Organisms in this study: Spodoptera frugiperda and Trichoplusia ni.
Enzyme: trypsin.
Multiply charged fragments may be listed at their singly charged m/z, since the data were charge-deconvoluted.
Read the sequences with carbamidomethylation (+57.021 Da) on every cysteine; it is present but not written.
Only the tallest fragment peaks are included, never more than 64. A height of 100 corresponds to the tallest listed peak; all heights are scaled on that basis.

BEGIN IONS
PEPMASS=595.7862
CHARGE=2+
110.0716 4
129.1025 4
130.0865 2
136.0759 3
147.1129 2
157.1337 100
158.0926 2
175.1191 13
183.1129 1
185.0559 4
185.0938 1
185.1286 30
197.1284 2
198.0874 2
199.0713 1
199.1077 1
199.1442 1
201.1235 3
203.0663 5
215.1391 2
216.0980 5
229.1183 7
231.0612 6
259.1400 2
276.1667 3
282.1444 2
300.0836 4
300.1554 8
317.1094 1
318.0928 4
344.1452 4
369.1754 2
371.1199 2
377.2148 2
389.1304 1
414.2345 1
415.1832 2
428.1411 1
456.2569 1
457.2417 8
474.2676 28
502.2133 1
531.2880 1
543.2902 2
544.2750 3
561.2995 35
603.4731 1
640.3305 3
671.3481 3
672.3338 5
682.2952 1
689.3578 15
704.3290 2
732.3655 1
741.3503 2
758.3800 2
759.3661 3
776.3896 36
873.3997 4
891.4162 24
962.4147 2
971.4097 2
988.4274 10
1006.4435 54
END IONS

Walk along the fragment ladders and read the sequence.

The precursor's neutral mass is 1189.558 Da, given m/z 595.7862 and charge 2+.

y fragments, read from the C-terminus, starting with one water and one proton (19.018):
y1 175.1191: +156.1013 = R
y2 276.1667: +101.0476 = T
y3 377.2148: +101.0481 = T
y4 474.2676: +97.0528 = P
y5 561.2995: +87.0319 = S
y6 689.3578: +128.0583 = Q
y7 776.3896: +87.0318 = S
y8 891.4162: +115.0266 = D
y9 1006.4435: +115.0273 = D
Remainder from the last y ion to MH+: 184.12 = a gap consistent with A + L/I

b series, reading in from the N-terminus, initial value a proton (1.007):
b2 185.1286: +184.1213 = a gap consistent with A + L/I
b3 300.1554: +115.0268 = D
b4 415.1832: +115.0278 = D
b5 502.2133: +87.0301 = S

So far the sequence reads {184.1213}DDSQSPTTR, with masses in place of the unread parts.

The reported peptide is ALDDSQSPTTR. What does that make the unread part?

184.1213 = AL (calculated 184.121)
Total: 1189.557 Da calculated, 1189.558 Da from the precursor.

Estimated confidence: 0.99
Assignments:
157.1337	a2
158.0926	y1-NH3
175.1191	y1
185.0559	internal DS-H2O
185.0938	internal SP
185.1286	b2
198.0874	internal SQ-H2O
199.1077	internal PT
201.1235	internal LD-CO
203.0663	internal DS
216.0980	internal SQ
229.1183	internal LD
231.0612	internal DD
259.1400	y2-NH3
276.1667	y2
282.1444	b3-H2O
300.0836	internal DDS-H2O
300.1554	b3
318.0928	internal DDS
344.1452	internal LDD
377.2148	y3
415.1832	b4
456.2569	y4-H2O
457.2417	y4-NH3
474.2676	y4
502.2133	b5
543.2902	y5-H2O
544.2750	y5-NH3
561.2995	y5
671.3481	y6-H2O
672.3338	y6-NH3
689.3578	y6
758.3800	y7-H2O
759.3661	y7-NH3
776.3896	y7
873.3997	y8-H2O
891.4162	y8
988.4274	y9-H2O
1006.4435	y9